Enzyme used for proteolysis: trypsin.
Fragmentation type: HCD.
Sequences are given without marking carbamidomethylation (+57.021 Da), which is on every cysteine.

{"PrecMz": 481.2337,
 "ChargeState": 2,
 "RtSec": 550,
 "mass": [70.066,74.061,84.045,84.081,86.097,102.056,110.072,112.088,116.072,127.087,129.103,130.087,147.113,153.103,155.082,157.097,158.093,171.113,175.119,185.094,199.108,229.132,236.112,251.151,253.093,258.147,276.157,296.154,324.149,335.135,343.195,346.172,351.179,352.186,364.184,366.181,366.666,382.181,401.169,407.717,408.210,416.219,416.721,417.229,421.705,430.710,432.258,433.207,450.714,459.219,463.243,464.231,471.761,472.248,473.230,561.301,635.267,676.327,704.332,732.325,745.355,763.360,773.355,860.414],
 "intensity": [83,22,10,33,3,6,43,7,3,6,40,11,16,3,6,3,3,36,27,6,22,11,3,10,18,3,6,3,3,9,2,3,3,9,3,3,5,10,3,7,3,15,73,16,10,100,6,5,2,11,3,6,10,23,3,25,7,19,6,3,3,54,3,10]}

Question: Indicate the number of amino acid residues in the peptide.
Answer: Peptide length = 8 residues.

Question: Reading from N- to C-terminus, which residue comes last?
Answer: The residue is lysine (K).

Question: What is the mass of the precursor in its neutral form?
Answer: The calculation (m/z − 1.00728) × 2 returns 960.453 Da.

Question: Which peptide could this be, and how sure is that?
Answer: TPSDEREK 99%

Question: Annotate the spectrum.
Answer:
ion	m/z
y7++	430.71
immonium P	70.07
y6+	763.36
y1-H2O+	129.10
a2+	171.11
immonium K-NH3	84.08
y4+	561.30
a1+	74.06
b2+	199.11
y5+	676.33
y1+	147.11
y1-NH3+	130.09
y7+	860.41
y7-H2O++	421.71
immonium E-H2O	84.05
y6++	382.18
immonium R-NH3	112.09
immonium E	102.06
y2+	276.16
y3+	432.26
int(PS)	185.09
a3+	258.15
b4+	401.17
int(PS-CO)	157.10
y6-H2O+	745.36